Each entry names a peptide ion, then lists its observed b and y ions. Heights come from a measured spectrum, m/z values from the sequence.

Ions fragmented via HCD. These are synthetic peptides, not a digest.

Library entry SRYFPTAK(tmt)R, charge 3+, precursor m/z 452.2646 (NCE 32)
> (175.119, 580) y1
> (244.140, 130) b2
> (302.211, 40) y3++
> (326.166, 40) b5++
> (401.261, 480) y5++
> (407.204, 140) b3
> (474.795, 370) y6++
> (554.272, 500) b4
> (556.327, 1000) y7++
> (590.837, 470) b8++
> (752.373, 80) b6
> (801.514, 90) y5
> (823.410, 60) b7

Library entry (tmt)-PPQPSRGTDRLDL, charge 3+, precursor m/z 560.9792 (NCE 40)
> (132.102, 214) y1
> (247.129, 214) y2
> (327.223, 571) b1
> (424.276, 36) b2
> (446.764, 179) b6++
> (516.314, 500) y4
> (525.798, 36) b8++
> (552.334, 1000) b3
> (565.302, 107) y10++
> (583.312, 893) b9++
> (631.341, 143) y5
> (677.857, 250) y12++
> (732.389, 36) y6
> (736.419, 107) b5
> (789.410, 429) y7

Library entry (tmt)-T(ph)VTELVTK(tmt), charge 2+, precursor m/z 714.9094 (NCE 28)
> (376.276, 530) y1
> (411.184, 1000) b1
> (477.323, 840) y2
> (510.253, 210) b2
> (576.392, 450) y3
> (611.300, 50) b3
> (689.476, 600) y4
> (740.343, 260) b4
> (818.518, 270) y5
> (853.427, 160) b5
> (919.566, 500) y6
> (952.495, 190) b6
> (1018.635, 540) y7
> (1053.543, 30) b7

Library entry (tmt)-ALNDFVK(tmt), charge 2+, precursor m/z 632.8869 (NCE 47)
> (301.207, 1000) b1
> (376.276, 570) y1
> (414.291, 300) b2
> (475.344, 210) y2
> (528.334, 170) b3
> (622.413, 210) y3
> (643.361, 900) b4
> (737.440, 50) y4
> (790.430, 130) b5
> (851.482, 50) y5
> (889.498, 30) b6
> (964.567, 20) y6

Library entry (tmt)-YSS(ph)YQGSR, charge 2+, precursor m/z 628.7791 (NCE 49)
> (175.119, 1000) y1
> (262.151, 130) y2
> (393.234, 700) b1
> (447.231, 100) y4
> (480.266, 250) b2
> (610.294, 120) y5

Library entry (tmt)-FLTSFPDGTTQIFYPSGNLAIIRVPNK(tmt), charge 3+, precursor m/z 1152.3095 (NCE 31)
> (376.276, 250) y1
> (377.239, 250) b1
> (490.323, 250) b2
> (587.371, 250) y3
> (591.370, 250) b3
> (678.402, 333) b4
> (712.451, 83) y11++
> (804.493, 833) y13++
> (825.471, 1000) b5
> (886.025, 417) y14++
> (955.625, 167) y6
> (959.559, 417) y15++
> (1016.101, 167) y16++
> (1037.551, 583) b7
> (1094.572, 250) b8
> (1195.620, 167) b9
> (1209.689, 833) y20++
> (1296.667, 83) b10
> (1315.729, 833) y22++
> (1389.263, 83) y23++
> (1424.726, 250) b11
> (1432.779, 167) y24++
> (1434.779, 83) b24++
> (1483.303, 83) y25++
> (1537.810, 167) b12
> (1539.845, 83) y26++
> (1540.326, 167) b26++
> (1607.979, 833) y13
> (1771.043, 83) y14
> (1847.942, 83) b14

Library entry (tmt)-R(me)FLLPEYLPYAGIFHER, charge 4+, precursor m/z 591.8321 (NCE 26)
> (175.119, 40) y1
> (221.114, 60) y3++
> (294.648, 150) y4++
> (304.162, 50) y2
> (351.190, 40) y5++
> (379.701, 140) y6++
> (387.265, 40) b4++
> (415.219, 170) y7++
> (441.220, 170) y3
> (500.313, 140) b6++
> (545.277, 340) y9++
> (581.845, 670) b7++
> (588.289, 440) y4
> (638.387, 1000) b8++
> (686.913, 50) b9++
> (687.722, 40) b15+++
> (701.373, 50) y5
> (730.737, 20) b16+++
> (758.394, 260) y6
> (768.445, 300) b10++
> (803.963, 180) b11++
> (829.432, 180) y7
> (832.474, 520) b12++
> (889.016, 130) b13++
> (992.495, 50) y8
> (1089.548, 90) y9
> (1275.766, 30) b8

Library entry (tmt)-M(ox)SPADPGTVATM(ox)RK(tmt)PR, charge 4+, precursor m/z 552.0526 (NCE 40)
> (175.119, 136) y1
> (272.172, 91) y2
> (315.218, 30) y3++
> (377.206, 227) b1
> (393.269, 30) y4++
> (435.594, 30) y9+++
> (464.238, 1000) b2
> (486.952, 636) y11+++
> (517.311, 30) y6++
> (525.294, 30) y12+++
> (552.829, 106) y7++
> (581.324, 30) y14+++
> (602.363, 106) y8++
> (629.430, 30) y3
> (632.328, 258) b4
> (652.887, 136) y9++
> (681.398, 288) y10++
> (729.924, 455) y11++
> (747.354, 530) b5
> (787.438, 30) y12++
> (822.956, 15) y13++
> (901.429, 30) b7